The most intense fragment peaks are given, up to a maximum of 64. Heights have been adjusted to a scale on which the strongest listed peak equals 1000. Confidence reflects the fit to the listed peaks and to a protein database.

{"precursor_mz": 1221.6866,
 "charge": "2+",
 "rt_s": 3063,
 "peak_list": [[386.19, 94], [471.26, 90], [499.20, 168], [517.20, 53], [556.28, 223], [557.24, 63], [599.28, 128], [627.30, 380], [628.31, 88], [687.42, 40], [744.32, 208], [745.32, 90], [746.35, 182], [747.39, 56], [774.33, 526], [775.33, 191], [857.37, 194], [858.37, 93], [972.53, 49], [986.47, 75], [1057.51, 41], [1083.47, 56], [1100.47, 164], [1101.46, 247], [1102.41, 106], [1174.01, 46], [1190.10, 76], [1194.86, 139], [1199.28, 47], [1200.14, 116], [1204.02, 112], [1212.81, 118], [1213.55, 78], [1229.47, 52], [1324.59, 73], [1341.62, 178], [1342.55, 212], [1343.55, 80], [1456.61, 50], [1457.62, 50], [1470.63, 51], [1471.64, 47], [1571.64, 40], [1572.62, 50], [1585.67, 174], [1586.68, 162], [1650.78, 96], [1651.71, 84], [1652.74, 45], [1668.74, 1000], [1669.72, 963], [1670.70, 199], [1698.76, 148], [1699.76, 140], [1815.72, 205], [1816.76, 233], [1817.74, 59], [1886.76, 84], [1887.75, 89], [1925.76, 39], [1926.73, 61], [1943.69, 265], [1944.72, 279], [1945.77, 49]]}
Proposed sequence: [TMT6plex]-VGIGAFPTEQINEIGGLLQTR (confident)
Molecular formula: C106[13C]4H181N28[15N]O33
Calculated mass: 2441.3481 Da
Precursor mass error: +4.3 ppm
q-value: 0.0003
Organism: Homo sapiens
Precursor neutral mass: 2441.359 Da
Peak annotations:
1668.74,y15
1669.72,y15 isotope
774.33,b6
627.30,b5
1101.46,b9
1816.76,y16 isotope
556.28,b4
1342.55,b11
744.32,y7
1815.72,y16
857.37,y8
775.33,b6 isotope
746.35,a6
1341.62,y12
1585.67,b13
499.20,b3
1100.47,y10
1586.68,b13 isotope
1698.76,b14
1699.76,b14 isotope
599.28,a5
1212.81,precursor-H2O^2+
1102.41,b9 isotope
1650.78,y15-H2O
386.19,b2
858.37,y8 isotope
745.32,y7 isotope
471.26,a3
1887.75,y17 isotope
628.31,b5 isotope
1886.76,y17
1343.55,b11 isotope
1213.55,y11
986.47,y9
557.24,b4 isotope
1926.73,y18-NH3
517.20,y4
1229.47,b10
1470.63,y13
1456.61,b12
1457.62,b12 isotope
1471.64,y13 isotope
1057.51,y20^2+
687.42,y6
1571.64,y14

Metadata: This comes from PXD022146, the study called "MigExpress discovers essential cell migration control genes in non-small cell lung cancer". Sample source (organism): Homo sapiens. Proteomes of 54 non-small cell lung cancer cell lines, classed by measured migration speed, were profiled to find genes whose expression differs between fast- and slow-migrating cells. Cell lines were multiplexed with TMT10plex together with a pooled reference, and each plex was fractionated before LC-MS. Peptides were generated by digestion with trypsin. MS/MS on Orbitrap Fusion Lumos, fragmentation by CID. MS2 resolution: low (0.5 m/z tolerance).